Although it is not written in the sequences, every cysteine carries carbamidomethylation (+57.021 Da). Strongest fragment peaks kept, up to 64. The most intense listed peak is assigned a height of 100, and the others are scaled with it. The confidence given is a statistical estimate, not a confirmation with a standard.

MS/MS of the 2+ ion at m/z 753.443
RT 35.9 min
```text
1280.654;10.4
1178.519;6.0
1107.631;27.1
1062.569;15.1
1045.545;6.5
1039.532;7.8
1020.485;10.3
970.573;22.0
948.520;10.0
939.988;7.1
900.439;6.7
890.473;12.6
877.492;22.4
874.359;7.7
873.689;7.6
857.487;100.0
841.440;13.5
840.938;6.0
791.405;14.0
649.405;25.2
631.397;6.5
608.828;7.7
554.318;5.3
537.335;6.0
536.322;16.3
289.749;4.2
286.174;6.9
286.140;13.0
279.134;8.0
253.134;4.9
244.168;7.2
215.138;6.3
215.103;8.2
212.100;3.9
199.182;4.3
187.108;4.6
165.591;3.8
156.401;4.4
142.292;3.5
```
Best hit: LATIHLPGILSSQR (confidence 0.90)
Modified residues: none
Elemental formula: C67H116N20O19
Calculated monoisotopic mass: 1504.8726 Da
Intensity explained: 45%
Bond coverage: 4 of 13
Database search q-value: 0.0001
From protein: Orc1-like AAA ATPase domain-containing protein (FEAC_20330, A0A0D8FSQ2)
Interpreted peaks:
m/z 286.174: b3
m/z 536.322: b5
m/z 554.318: y10++
m/z 631.397: b6-H2O
m/z 649.405: b6
m/z 857.487: y8
m/z 970.573: y9
m/z 1107.631: y10

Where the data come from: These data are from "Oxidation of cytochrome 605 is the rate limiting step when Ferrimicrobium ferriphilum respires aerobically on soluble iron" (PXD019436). The material is from Ferrimicrobium acidiphilum DSM 19497. Peptides were produced with trypsin as the protease. For these measurements the instrument was Orbitrap Fusion and fragmentation was done by HCD.